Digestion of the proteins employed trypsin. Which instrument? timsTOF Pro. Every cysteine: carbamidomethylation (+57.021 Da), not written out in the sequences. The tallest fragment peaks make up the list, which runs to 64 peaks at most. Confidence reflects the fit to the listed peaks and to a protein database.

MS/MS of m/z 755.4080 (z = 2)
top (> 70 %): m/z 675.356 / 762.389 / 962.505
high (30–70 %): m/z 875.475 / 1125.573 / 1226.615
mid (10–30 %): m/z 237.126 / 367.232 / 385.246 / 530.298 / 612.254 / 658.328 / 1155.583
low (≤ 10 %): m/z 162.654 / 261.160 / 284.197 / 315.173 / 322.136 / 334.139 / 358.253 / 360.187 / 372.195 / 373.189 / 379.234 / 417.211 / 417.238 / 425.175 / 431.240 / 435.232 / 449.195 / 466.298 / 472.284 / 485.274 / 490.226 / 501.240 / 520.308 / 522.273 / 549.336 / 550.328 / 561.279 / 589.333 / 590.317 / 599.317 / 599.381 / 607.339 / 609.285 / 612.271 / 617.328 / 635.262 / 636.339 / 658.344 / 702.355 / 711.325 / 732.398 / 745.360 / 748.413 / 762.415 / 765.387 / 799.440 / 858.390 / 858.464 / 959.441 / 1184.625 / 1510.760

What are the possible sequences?
GIITYSLSPFQQR
Assignment confidence: 99%

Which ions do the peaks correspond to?
284.20 -> b3; 367.23 -> b4-H2O; 373.19 -> y6-NH3++; 385.25 -> b4; 431.24 -> y3; 530.30 -> b5-H2O; 561.28 -> y4-NH3; 617.33 -> b6-H2O; 658.33 -> y5-NH3; 675.36 -> y5; 745.36 -> y6-NH3; 762.39 -> y6; 875.48 -> y7; 962.51 -> y8; 1125.57 -> y9; 1226.62 -> y10

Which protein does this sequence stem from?
Cytochrome b-c1 complex subunit 8 (qcr8, P50523), residues 24 to 36.

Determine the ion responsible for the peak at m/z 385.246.
The ion b4 accounts for m/z 385.246: the first 4 residues (GIIT), charge 1+.